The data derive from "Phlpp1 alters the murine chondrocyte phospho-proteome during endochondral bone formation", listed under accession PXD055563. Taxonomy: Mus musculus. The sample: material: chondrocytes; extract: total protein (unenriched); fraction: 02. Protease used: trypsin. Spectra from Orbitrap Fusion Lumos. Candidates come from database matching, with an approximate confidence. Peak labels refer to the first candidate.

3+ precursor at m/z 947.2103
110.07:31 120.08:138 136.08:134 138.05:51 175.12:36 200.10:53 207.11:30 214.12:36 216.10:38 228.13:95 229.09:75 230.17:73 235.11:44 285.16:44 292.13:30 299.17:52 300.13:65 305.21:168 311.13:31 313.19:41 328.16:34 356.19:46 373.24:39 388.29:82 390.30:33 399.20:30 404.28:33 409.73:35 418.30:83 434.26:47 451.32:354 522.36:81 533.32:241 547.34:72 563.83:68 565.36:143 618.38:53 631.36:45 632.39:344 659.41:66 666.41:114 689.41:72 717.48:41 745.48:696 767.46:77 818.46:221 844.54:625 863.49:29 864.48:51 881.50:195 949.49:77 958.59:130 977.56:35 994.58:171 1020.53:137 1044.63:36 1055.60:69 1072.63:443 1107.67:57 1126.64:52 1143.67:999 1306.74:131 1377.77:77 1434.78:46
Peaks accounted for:
  136.08 Y immonium
  200.10 int. QA
  207.11 int. AY-CO
  214.12 int. VN
  216.10 int. NT
  228.13 int. VQ
  229.09 int. NN
  235.11 int. AY
  285.16 int. GVQ
  292.13 int. YAG
  299.17 int. VQA
  300.13 int. NNA
  305.21 cleaved tag
  313.19 int. QAI
  328.16 int. VNN
  356.19 int. AGVQ
  390.30 a1
  418.30 b1
  451.32 y1
  533.32 b2
  565.36 y2
  632.39 b3
  666.41 y3
  717.48 a4
  745.48 b4
  767.46 y4
  844.54 b5
  863.49 y5-H2O
  864.48 y5-NH3
  881.50 y5
  958.59 b6
  977.56 y6-NH3
  994.58 y6
  1044.63 a7
  1055.60 b7-NH3
  1072.63 b7
  1107.67 y7
  1126.64 b8-NH3
  1143.67 b8
  1306.74 b9
  1377.77 b10
  1434.78 b11
Best match: [TMTpro]-LDVLVNNAYAGVQAILNTTNK[TMTpro] (99%)
Elemental formula: C114[13C]14H213N29[15N]4O38; Precursor error: -0.3 ppm; Bond coverage: 18 of 20; Order not fixed by the main ion series: V12-A14